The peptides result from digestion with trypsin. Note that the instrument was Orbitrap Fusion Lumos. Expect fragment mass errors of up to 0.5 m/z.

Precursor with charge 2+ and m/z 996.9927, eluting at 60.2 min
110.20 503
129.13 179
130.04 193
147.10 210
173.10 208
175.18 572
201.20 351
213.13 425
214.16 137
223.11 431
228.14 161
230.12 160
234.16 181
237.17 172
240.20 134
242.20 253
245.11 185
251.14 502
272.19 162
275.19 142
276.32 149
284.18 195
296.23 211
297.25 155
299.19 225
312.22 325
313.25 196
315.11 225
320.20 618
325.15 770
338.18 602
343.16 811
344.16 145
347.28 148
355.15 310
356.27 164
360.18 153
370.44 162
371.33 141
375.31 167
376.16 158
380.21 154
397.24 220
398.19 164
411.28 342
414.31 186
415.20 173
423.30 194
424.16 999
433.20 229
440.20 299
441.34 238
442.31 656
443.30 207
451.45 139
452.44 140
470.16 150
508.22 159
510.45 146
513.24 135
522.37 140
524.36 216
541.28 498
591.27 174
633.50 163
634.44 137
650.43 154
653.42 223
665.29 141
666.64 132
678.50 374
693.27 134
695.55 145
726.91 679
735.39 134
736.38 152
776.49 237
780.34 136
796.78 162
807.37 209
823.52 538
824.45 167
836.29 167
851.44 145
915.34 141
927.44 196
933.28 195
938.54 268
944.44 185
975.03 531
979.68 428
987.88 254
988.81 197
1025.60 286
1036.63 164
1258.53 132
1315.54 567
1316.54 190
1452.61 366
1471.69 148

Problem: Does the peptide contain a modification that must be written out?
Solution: Yes, report an acetaldehyde adduct on the N-terminus.

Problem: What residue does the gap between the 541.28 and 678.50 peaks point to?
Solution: Gap 137.22: histidine (H), residue mass 137.06.

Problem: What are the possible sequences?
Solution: {"[Delta:H(2)C(2)]-TGGTVVHGTTEFFATNATR": 0.90}

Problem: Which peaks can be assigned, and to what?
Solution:
ion	m/z
y1	175.18
y2	276.32
y3	347.28
y6	633.50
y7	780.34
y8	927.44
y11	1258.53
y12	1315.54
y13	1452.61
y13++	726.91
y14++	776.49
b3	242.20
b4	343.16
b5	442.31
b6	541.28
b7	678.50
b8	735.39
b9	836.29
b4-H2O	325.15
b5-H2O	424.16
a4	315.11
a5	414.31
a6	513.24
a7	650.43
precursor-H2O++	987.88
Imm-H	110.20
b5 isotope	443.30
y12 isotope	1316.54

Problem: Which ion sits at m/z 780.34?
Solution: mz=780.34; ion=y7; description=the last 7 residues (FATNATR), charge 1+

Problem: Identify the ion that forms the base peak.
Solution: Ion: b5-H2O. m/z: 424.16. Corresponds to the first 5 residues (TGGTV), charge 1+ after loss of water.

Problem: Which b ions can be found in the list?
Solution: b3, b4, b5, b6, b7, b8 and b9.